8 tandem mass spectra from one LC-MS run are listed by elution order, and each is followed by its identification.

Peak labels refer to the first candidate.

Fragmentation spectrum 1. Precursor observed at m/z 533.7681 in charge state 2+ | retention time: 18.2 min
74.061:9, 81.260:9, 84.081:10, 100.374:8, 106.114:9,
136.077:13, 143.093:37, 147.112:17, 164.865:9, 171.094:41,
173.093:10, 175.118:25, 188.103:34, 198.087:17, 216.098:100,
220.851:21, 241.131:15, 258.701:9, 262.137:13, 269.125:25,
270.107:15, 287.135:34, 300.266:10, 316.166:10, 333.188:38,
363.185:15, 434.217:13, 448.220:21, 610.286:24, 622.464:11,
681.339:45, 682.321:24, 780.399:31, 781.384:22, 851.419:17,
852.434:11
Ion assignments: b2 216.098, y6 681.339, y3 333.188, a2 188.103, b3 287.135, y7 780.399, b3-H2O 269.125, y1 175.118, y5 610.286, VAYN internal 448.220, b2-H2O 198.087, b3-NH3 270.107, imm(Y) 136.077, y3-NH3 316.166, TA internal 173.093, imm(T) 74.061
Likeliest peptide: NTAVAYNGTR
Confidence: 99%
Theoretical neutral mass: 1065.5203 Da
Protein: Large ribosomal subunit assembly factor BipA (bipA, A0A0H2ZQ39)
Measured neutral mass: 1065.522 Da

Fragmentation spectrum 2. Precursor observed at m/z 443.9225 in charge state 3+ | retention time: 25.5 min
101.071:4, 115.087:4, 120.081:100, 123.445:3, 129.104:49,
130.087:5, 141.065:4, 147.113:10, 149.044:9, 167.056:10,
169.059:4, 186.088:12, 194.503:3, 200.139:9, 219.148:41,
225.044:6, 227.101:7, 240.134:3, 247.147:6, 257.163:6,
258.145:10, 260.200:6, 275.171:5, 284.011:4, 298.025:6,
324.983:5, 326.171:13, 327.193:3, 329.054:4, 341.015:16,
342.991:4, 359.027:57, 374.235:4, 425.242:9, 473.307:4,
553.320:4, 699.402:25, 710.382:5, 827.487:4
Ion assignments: imm(F) 120.081, a2 219.148, y6 699.402, PEV internal 326.171, AN internal 186.088, y1 147.113, y2-NH3 258.145, AK internal 200.139, PE internal 227.101, b2 247.147, y2 275.171, y1-NH3 130.087, y3 374.235, y7 827.487, imm(Q) 101.071, y4 473.307
Likeliest peptide: FVANAKPEVVQK
Confidence: 99%
Theoretical neutral mass: 1328.7452 Da
Protein: Valine--tRNA ligase (valS, Q97S45)
Measured neutral mass: 1328.746 Da

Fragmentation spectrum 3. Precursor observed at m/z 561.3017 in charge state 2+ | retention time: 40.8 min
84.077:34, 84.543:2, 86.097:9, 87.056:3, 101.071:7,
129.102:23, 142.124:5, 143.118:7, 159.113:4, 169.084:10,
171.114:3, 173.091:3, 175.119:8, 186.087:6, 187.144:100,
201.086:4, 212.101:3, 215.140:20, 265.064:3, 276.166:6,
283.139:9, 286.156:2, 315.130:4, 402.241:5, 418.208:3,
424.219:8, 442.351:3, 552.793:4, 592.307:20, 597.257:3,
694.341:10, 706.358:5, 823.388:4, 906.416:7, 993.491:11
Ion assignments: y8 993.491, y5 694.341, imm(L/I) 86.097, y1 175.119, imm(Q) 101.071, y3 402.241, y6 823.388
Likeliest peptide: KGLEYEVQR
Confidence: 90%
Theoretical neutral mass: 1120.5877 Da
Protein: Aspartyl/glutamyl-tRNA(Asn/Gln) amidotransferase subunit B (gatB, Q04M42)
Measured neutral mass: 1120.589 Da

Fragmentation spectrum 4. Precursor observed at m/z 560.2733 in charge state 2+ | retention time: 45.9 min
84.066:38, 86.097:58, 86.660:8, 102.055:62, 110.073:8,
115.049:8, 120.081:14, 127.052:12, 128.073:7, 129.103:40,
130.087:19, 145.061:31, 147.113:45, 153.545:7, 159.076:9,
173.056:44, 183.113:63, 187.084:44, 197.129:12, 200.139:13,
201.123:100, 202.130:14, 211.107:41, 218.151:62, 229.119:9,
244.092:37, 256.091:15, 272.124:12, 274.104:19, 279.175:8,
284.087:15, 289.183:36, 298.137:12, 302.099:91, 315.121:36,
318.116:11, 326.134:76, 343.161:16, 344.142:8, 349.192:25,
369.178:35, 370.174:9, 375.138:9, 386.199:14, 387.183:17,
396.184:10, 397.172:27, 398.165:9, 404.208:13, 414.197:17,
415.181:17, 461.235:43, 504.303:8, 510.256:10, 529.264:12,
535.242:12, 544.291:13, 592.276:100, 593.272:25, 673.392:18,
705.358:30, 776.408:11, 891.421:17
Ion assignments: y6 592.276, a2 201.123, b3-H2O 326.134, a1 102.055, y2 218.151, imm(L/I) 86.097, y1 147.113, b2-H2O 211.107, y1-H2O 129.103, GGE internal 244.092, y7 705.358, b4-H2O 397.172, y3 349.192, y1-NH3 130.087, b4 415.181, y9 891.421, y2-H2O 200.139, y8 776.408, b5-H2O 510.256, b2 229.119, b3 344.142, GG internal 115.049
Likeliest peptide: EVDALGGEMAK
Confidence: 99%
Theoretical neutral mass: 1118.5278 Da
Protein: tRNA uridine 5-carboxymethylaminomethyl modification enzyme MnmG (mnmG, Q04MU9)
Measured neutral mass: 1118.532 Da

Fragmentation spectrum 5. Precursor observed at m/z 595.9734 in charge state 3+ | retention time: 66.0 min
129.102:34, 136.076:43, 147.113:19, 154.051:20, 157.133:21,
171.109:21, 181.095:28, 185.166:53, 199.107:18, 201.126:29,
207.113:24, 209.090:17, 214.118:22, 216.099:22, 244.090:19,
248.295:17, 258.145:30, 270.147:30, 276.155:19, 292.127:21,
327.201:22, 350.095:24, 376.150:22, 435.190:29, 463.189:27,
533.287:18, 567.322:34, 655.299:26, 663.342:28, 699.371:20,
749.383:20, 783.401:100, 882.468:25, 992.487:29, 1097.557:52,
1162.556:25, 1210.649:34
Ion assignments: y6 783.401, y9 1097.557, imm(Y) 136.076, y10 1210.649, y1-H2O 129.102, y4 567.322, b2 201.126, a4 435.190, b4 463.189, y7 882.468, y1 147.113
Likeliest peptide: ISM[Oxidation]DILSQVSETYRK
Confidence: 99%
Theoretical neutral mass: 1784.8979 Da
Protein: Isoleucine--tRNA ligase (ileS, Q04JB0)
Measured neutral mass: 1784.898 Da

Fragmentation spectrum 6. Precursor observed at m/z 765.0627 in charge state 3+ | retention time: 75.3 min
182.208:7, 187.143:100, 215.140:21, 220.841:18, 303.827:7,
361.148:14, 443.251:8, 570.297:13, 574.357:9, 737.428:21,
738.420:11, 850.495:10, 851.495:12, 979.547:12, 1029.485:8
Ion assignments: a2 187.143, y6 737.428, b2 215.140, y8 979.547, y5 574.357
Likeliest peptide: TIYLGHVSDEQAEIYNTVLK
Confidence: 90%
Theoretical neutral mass: 2292.1638 Da
Protein: Peptidase M24 family protein (SPD_0177, A0A0H2ZP73)
Measured neutral mass: 2292.166 Da

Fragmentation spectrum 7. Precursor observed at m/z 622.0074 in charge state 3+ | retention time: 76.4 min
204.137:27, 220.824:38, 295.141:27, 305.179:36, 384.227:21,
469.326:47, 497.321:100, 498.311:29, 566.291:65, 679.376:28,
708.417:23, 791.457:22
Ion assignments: b4 497.321, y6 566.291, a4 469.326, y3 305.179, y7 679.376, y2 204.137, b6 708.417, b7-H2O 791.457
Likeliest peptide: RLNIPNTATGFIGGFTGK
Confidence: 90%
Theoretical neutral mass: 1863.0003 Da
Protein: Tagatose-6-phosphate kinase (SPD_0772, A0A0H2ZPQ7)
Measured neutral mass: 1863.000 Da

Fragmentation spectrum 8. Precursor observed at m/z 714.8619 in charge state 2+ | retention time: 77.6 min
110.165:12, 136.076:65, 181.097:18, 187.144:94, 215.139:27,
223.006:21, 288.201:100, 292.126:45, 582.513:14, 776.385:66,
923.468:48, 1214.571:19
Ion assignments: y2 288.201, a2 187.144, y6 776.385, imm(Y) 136.076, y7 923.468, YQ internal 292.126, b2 215.139, y9 1214.571
Likeliest peptide: TIYQFPEFDIR
Confidence: 90%
Theoretical neutral mass: 1427.7085 Da
Protein: Single-stranded-DNA-specific exonuclease RecJ (recJ, A0A0H2ZRL7)
Measured neutral mass: 1427.709 Da

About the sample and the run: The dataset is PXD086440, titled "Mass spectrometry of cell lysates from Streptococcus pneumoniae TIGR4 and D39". Species listed for the study: Streptococcus pneumoniae TIGR4 and Streptococcus pneumoniae D39. Cell lysates of Streptococcus pneumoniae strains TIGR4, a TIGR4 prp deletion mutant and D39 were fractionated by size-exclusion chromatography to identify an unknown protease. Protein bands from SDS-PAGE of the collected fractions were excised and identified by LC-MS/MS. Recorded for this sample: strain: D39; genotype: wild type; material: cell lysate; extract: size-exclusion fractions 4-5, >10 kDa, SDS-PAGE band. For digestion, trypsin was used. Acquired on Q Exactive HF.